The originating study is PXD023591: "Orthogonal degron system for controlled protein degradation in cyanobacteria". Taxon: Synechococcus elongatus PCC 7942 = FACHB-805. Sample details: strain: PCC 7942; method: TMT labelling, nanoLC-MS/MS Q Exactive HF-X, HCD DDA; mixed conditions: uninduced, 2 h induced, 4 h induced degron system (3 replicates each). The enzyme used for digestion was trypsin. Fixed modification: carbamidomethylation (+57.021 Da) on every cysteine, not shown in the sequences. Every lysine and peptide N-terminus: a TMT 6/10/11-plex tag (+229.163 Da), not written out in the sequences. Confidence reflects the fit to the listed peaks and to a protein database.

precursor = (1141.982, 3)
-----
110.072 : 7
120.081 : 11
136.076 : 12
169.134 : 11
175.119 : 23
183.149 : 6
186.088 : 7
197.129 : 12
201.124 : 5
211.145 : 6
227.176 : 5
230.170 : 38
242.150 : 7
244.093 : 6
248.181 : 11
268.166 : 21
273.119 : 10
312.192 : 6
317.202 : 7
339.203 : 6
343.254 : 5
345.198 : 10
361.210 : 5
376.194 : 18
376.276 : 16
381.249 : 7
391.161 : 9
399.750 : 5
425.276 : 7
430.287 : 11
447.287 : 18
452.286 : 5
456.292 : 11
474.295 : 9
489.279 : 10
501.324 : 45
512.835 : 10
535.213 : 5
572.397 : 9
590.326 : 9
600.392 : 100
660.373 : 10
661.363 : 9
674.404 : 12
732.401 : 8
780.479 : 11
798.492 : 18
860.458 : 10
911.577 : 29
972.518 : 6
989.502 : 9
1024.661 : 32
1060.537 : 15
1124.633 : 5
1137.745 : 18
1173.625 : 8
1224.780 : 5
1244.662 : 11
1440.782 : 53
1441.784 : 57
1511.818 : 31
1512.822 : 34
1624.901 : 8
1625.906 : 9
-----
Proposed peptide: SIAVPTLLISGQFDQIAPVALAEQAATLSNR
Estimated confidence: 0.99
Not ruled out: n/a
Formula: C150[13C]4H256N39[15N]O47
Monoisotopic mass: 3422.8976 Da
Bond coverage: 23 of 30
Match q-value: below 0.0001
From protein: Esterase-like (Synpcc7942_2527, Q31K62)
Residues: 213-243
Neutral mass: 3422.924 Da
Residues whose order the peaks leave open: P5-T6, G11-Q15, P18-V19, S29-N30
Fragment annotation:
-----
110.072 : 7 ?
120.081 : 11 imm. F
136.076 : 12 ?
169.134 : 11 VP-CO internal
175.119 : 23 y1
183.149 : 6 ?
186.088 : 7 GQ internal
197.129 : 12 VP internal
201.124 : 5 IS internal
211.145 : 6 ?
227.176 : 5 LL internal
230.170 : 38 tag ion
242.150 : 7 QI internal
244.093 : 6 DQ internal
248.181 : 11 ?
268.166 : 21 AVP internal
273.119 : 10 SGQ internal
312.192 : 6 PTL internal
317.202 : 7 b1
339.203 : 6 APVA internal
343.254 : 5 ?
345.198 : 10 ?
361.210 : 5 ?
376.194 : 18 y3
376.276 : 16 ?
381.249 : 7 IAVP internal
391.161 : 9 QFD internal
399.750 : 5 ?
425.276 : 7 PTLL internal
430.287 : 11 b2
447.287 : 18 ?
452.286 : 5 PVALA internal
456.292 : 11 ?
474.295 : 9 ?
489.279 : 10 y4
501.324 : 45 b3
512.835 : 10 ?
535.213 : 5 ?
572.397 : 9 a4
590.326 : 9 y5
600.392 : 100 b4
660.373 : 10 ?
661.363 : 9 y6
674.404 : 12 ?
732.401 : 8 y7
780.479 : 11 b6-H2O
798.492 : 18 b6
860.458 : 10 y8
911.577 : 29 b7
972.518 : 6 ?
989.502 : 9 y9
1024.661 : 32 b8
1060.537 : 15 y10
1124.633 : 5 ?
1137.745 : 18 b9
1173.625 : 8 y11
1224.780 : 5 b10
1244.662 : 11 y12
1440.782 : 53 y14
1441.784 : 57 y14 isotope
1511.818 : 31 y15
1512.822 : 34 y15 isotope
1624.901 : 8 y16
1625.906 : 9 y16 isotope
-----